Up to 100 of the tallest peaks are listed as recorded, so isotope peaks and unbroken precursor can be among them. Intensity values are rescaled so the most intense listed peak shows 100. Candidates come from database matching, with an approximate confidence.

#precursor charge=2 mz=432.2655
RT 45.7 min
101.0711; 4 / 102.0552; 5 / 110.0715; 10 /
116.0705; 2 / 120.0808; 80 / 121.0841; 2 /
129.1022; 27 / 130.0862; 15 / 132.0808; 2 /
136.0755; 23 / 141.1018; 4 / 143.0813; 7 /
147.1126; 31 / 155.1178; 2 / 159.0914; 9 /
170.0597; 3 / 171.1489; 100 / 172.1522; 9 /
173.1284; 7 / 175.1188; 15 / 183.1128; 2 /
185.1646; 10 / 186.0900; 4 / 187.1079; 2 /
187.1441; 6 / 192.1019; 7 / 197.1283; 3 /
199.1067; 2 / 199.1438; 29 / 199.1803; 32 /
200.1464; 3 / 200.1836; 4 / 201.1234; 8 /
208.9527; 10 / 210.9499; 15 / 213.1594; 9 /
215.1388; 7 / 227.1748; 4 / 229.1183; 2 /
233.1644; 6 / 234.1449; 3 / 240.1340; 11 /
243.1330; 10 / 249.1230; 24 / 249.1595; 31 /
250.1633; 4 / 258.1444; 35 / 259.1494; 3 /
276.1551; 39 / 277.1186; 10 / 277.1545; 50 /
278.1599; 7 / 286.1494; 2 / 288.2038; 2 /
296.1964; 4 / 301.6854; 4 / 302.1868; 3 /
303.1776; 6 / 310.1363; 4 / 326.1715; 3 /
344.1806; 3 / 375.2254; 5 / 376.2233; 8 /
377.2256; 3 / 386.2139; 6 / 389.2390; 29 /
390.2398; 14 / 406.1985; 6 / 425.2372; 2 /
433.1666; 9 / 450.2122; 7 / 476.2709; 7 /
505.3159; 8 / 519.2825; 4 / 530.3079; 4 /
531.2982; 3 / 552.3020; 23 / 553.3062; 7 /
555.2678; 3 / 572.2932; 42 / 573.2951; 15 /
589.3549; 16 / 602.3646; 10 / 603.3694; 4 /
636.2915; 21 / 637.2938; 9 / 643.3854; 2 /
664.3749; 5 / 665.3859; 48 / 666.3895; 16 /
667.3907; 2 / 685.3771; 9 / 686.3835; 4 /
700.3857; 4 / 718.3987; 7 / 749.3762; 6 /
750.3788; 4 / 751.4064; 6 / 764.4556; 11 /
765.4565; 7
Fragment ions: imm(E) 102.0552, y1-H2O+ 129.1022, y1-NH3+ 130.0862, imm(Y) 136.0755, y1+ 147.1126, a2+ 171.1489, a2+ iso1 172.1522, b2+ 199.1438, b2+ iso1 200.1464, y2-H2O+ 258.1444, y2-H2O+ iso1 259.1494, y2+ 276.1551, internal VLY 376.2233, internal VLY iso1 377.2256, y3+ 389.2390, internal LYI 390.2398, internal YIE 406.1985, internal LYIE 519.2825, y4+ 552.3020, y4+ iso1 553.3062, y5+ 665.3859, y5+ iso1 666.3895, y5+ iso2 667.3907, y6+ 764.4556, y6+ iso1 765.4565
Leading candidate: VVLYIEK (prob. 99%)
Calculated monoisotopic mass: 862.5164 Da; Precursor mass error: +0.0 ppm; Intensity explained: 42%; Protein match: CG9135 protein (Dmel\CG9135, Q9VMI5); Protein's organism: Drosophila melanogaster; Order not shown by the fragments: none

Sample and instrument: Biological source: Drosophila melanogaster. Digestion protease: trypsin. How were the spectra acquired? On Q Exactive, using HCD.